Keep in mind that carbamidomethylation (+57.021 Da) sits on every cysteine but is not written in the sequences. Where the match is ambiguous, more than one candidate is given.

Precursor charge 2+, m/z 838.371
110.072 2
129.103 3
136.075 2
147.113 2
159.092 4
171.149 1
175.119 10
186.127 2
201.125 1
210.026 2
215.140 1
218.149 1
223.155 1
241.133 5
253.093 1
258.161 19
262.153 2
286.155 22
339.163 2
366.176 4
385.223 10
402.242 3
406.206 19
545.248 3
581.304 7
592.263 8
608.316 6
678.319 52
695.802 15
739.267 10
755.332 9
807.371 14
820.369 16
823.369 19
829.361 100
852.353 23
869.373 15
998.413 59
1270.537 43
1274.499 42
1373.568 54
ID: WVVVGDENYGEGSSR, carrying a sodium ion in place of a proton (+21.982 Da) at an undetermined site - very likely, 90%
Neutral mass: 1674.727 Da
Matched peaks: 829.361: precursor-H2O++, 998.413: y(9), 1373.568: y(13)-NH3, 678.319: b(6), 1270.537: b(11), 1274.499: y(12)-NH3, 852.353: y(8)-NH3, 286.155: b(2), 406.206: y(4), 258.161: a(2), 869.373: y(8), 695.802: y(13)++, 807.371: b(7), 385.223: b(3), 175.119: y(1), 755.332: y(7), 592.263: y(6), 159.092: W immonium, 136.075: Y immonium, 262.153: y(2)

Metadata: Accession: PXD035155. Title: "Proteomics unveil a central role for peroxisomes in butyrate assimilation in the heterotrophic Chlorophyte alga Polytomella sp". Species sampled: Polytomella sp. SAG 198.80. The sample: strain: SAG 198.80; material: cells; medium: HBP medium with butyrate (1 gC/L); time: exponential growth phase. The enzyme used for digestion was trypsin. For these measurements the instrument was Q Exactive HF.